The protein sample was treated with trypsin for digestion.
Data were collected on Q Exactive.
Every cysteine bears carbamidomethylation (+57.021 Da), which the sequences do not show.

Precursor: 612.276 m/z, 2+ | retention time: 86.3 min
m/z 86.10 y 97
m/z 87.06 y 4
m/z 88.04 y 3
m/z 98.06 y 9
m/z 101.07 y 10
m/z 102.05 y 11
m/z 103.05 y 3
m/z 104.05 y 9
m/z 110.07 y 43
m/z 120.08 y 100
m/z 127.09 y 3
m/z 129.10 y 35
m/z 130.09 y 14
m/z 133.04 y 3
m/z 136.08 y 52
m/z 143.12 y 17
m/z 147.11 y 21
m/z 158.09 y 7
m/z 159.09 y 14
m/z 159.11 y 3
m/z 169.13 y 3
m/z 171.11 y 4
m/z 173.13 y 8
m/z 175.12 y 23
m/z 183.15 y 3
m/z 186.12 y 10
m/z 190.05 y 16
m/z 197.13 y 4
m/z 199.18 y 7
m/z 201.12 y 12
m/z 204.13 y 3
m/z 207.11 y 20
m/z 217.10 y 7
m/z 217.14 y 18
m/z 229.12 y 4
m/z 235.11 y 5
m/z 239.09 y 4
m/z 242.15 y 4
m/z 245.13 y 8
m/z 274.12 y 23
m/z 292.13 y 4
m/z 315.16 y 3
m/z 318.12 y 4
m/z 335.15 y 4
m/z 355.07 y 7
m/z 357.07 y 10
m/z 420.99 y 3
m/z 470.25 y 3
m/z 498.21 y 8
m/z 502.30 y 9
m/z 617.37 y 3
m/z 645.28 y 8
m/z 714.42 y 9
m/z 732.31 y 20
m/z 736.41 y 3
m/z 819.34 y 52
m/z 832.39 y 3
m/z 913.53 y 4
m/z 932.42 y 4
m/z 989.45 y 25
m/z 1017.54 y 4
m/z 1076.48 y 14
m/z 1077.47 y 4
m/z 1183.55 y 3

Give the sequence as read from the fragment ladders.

The precursor sits at m/z 612.276 with charge 2+, so the neutral mass is 1222.537 Da.

y series | from C-terminus | start H2O + H+ (19.018):
y1 175.12: +156.10 = R
y2 335.15: +160.03 = C(+57.02)
y3 498.21: +163.06 = Y
y4 645.28: +147.07 = F
y5 732.31: +87.03 = S
y6 819.34: +87.03 = S
y7 932.42: +113.08 = L/I
y8 989.45: +57.03 = G
y9 1076.48: +87.03 = S
Last y ion to whole peptide (MH+): 147.06 = F

Beginning at a proton (1.007), read the b ions from the N-terminus:
b2 235.11: +234.10 = perhaps A + Y, or F + S, or H + P (order unknown)
b3 292.13: +57.02 = G

Spectrum assigned to FSGLSSFYCR (calc. 1222.544 Da). The ladders do not distinguish L from I.

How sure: 0.90
Fragment matches: 175.12 = y1, 335.15 = y2, 498.21 = y3, 645.28 = y4, 732.31 = y5, 819.34 = y6, 932.42 = y7, 989.45 = y8, 1076.48 = y9, 235.11 = b2, 292.13 = b3, 158.09 = y1-17, 318.12 = y2-17, 217.10 = b2-18, 274.12 = b3-18, 207.11 = a2, 143.12 = internal-GL-28, 171.11 = internal-GL, 173.13 = internal-LS-28, 201.12 = internal-LS, 86.10 = immonium L/I, 120.08 = immonium F, 133.04 = immonium C(cam), 136.08 = immonium Y